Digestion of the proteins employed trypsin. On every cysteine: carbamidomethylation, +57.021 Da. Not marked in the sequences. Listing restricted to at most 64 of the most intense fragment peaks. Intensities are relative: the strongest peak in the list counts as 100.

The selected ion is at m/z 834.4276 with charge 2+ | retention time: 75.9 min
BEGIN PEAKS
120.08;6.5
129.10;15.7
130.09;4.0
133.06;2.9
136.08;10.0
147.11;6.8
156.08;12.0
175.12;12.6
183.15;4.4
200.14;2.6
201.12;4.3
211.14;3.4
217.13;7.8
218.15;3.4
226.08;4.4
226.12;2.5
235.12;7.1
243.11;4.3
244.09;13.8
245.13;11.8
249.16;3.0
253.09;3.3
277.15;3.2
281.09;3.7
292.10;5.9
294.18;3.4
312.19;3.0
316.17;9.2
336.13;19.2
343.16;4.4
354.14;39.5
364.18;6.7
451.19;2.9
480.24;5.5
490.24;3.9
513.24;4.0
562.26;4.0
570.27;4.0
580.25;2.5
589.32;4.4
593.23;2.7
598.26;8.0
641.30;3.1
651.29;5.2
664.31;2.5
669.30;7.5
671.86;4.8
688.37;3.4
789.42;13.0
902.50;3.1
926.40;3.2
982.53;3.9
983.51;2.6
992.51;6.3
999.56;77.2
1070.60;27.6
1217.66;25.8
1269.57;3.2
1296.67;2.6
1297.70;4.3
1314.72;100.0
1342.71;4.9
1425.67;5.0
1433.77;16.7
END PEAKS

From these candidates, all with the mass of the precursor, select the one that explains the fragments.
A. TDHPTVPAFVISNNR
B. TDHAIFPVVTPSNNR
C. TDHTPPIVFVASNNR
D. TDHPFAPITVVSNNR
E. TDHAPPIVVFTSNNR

D, sequence TDHPFAPITVVSNNR.

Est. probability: 0.99
Ion assignments: y1 at 175.12 | y4 at 490.24 | y5 at 589.32 | y6 at 688.37 | y7 at 789.42 | y8 at 902.50 | y9 at 999.56 | y10 at 1070.60 | y11 at 1217.66 | y12 at 1314.72 | b3 at 354.14 | b4 at 451.19 | b5 at 598.26 | b6 at 669.30 | y9-NH3 at 982.53 | y12-NH3 at 1297.70 | y13-H2O at 1433.77 | b3-H2O at 336.13 | b5-H2O at 580.25 | b6-H2O at 651.29 | a5 at 570.27 | a6 at 641.30 | PI-CO internal at 183.15 | TV internal at 201.12 | PI internal at 211.14 | PF-CO internal at 217.13 | HP internal at 235.12 | PF internal at 245.13 | DH internal at 253.09 | PIT-H2O internal at 294.18 | PIT internal at 312.19 | PFA internal at 316.17 | immonium F at 120.08